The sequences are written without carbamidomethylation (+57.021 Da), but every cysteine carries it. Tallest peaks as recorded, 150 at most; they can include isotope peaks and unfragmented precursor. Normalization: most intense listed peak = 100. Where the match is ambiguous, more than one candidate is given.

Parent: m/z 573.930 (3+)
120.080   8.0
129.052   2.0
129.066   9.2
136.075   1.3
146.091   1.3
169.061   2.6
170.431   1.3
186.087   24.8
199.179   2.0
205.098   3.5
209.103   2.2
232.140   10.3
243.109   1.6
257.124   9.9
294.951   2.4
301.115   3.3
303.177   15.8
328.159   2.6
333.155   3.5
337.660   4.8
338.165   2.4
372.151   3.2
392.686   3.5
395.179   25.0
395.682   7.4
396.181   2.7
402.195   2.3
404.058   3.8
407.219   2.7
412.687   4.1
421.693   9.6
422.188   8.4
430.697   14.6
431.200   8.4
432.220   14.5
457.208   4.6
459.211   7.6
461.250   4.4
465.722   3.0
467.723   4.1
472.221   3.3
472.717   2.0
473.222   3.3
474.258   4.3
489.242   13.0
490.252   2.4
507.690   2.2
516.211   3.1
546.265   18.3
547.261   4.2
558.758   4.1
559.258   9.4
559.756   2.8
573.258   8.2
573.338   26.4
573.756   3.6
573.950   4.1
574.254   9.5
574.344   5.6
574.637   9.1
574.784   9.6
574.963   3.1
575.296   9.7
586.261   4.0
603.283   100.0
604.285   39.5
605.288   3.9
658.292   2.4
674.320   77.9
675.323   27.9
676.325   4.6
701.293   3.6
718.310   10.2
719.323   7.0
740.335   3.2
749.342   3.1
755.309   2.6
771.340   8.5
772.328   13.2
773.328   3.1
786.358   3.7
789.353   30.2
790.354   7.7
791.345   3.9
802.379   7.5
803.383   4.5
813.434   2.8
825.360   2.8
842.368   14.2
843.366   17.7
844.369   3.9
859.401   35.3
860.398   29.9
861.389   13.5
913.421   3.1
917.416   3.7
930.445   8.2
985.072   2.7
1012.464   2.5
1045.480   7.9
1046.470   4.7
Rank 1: FGQGVDNAAGQAGNEAGR via the M+1 peak
Conf.: high
Modified residues: none
Theoretical neutral mass: 1717.7768 Da
Cleavages seen: 14 of 17
Species: Homo sapiens
Order not shown by the fragments: G4-V5, D6-N7, G17-R18
Peak identities:
| m/z | ion |
|---|---|
| 120.080 | immonium F |
| 129.066 | int AG |
| 186.087 | int GQ |
| 205.098 | b2 |
| 232.140 | y2 |
| 243.109 | int GQG |
| 257.124 | int NAA |
| 301.115 | int DNA |
| 303.177 | y3 |
| 328.159 | int AAGQ |
| 333.155 | b3 |
| 337.660 | y7++ |
| 338.165 | y7++ isotope |
| 372.151 | int DNAA |
| 392.686 | y8-H2O++ |
| 421.693 | y9-NH3++ |
| 432.220 | y4 |
| 457.208 | y10-NH3++ |
| 461.250 | a5 |
| 465.722 | y10++ |
| 472.221 | b5-NH3 |
| 489.242 | b5 |
| 546.265 | y5 |
| 586.261 | b6-H2O |
| 603.283 | y6 |
| 604.285 | y6 isotope |
| 605.288 | y6 2nd isotope |
| 674.320 | y7 |
| 675.323 | y7 isotope |
| 676.325 | y7 2nd isotope |
| 701.293 | b7-NH3 |
| 718.310 | b7 |
| 749.342 | y16-NH3++ |
| 771.340 | b8-H2O |
| 772.328 | b8-NH3 |
| 773.328 | b8-NH3 isotope |
| 786.358 | y17++ |
| 789.353 | b8 |
| 790.354 | b8 isotope |
| 802.379 | y8 |
| 803.383 | y8 isotope |
| 842.368 | b9-H2O |
| 843.366 | b9-NH3 |
| 844.369 | b9-NH3 isotope |
| 859.401 | y9 |
| 860.398 | y9 isotope |
| 913.421 | y10-NH3 |
| 917.416 | b10 |
| 930.445 | y10 |
| 1045.480 | b11 |

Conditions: Source organism: Homo sapiens. Enzyme used for proteolysis: trypsin. These are HCD spectra.